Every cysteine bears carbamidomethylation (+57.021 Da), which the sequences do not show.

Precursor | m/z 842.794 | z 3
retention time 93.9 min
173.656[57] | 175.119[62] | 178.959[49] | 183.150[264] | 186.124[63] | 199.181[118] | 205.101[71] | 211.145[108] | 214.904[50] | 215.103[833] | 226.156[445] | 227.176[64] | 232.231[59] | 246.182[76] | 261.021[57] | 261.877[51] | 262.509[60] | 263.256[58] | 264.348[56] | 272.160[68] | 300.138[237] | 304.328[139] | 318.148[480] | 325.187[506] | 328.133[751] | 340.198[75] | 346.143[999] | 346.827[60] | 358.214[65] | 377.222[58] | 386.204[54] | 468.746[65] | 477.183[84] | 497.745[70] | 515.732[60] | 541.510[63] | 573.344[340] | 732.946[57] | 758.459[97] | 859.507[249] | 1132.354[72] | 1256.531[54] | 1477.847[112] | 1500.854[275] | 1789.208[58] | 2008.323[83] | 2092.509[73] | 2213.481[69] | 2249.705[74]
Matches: {"(+42.01)-ATMMPLNPKPFLNGLTGKPVMVK": 0.90}
Formula: C115H192N28O29S3; Monoisotopic mass: 2525.3572 Da; Share of listed intensity explained: 73%; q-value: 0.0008; Observed mass: 2525.360 Da
Peak annotations:
| m/z | ion |
|---|---|
| 183.150 | internal PL-CO |
| 186.124 | internal GK |
| 211.145 | internal PL |
| 215.103 | b(2) |
| 226.156 | internal PK |
| 246.182 | y(2) |
| 272.160 | internal GLT |
| 318.148 | a(3) |
| 325.187 | internal PLN |
| 328.133 | b(3)-H2O |
| 340.198 | internal NPK |
| 346.143 | b(3) |
| 358.214 | internal PFL |
| 377.222 | y(3) |
| 386.204 | internal NGLT |
| 477.183 | b(4) |
| 573.344 | y(5) |
| 758.459 | y(7) |
| 859.507 | y(8) |
| 1500.854 | y(14) |

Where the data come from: Digestion enzyme: trypsin. MS instrument: Q Exactive.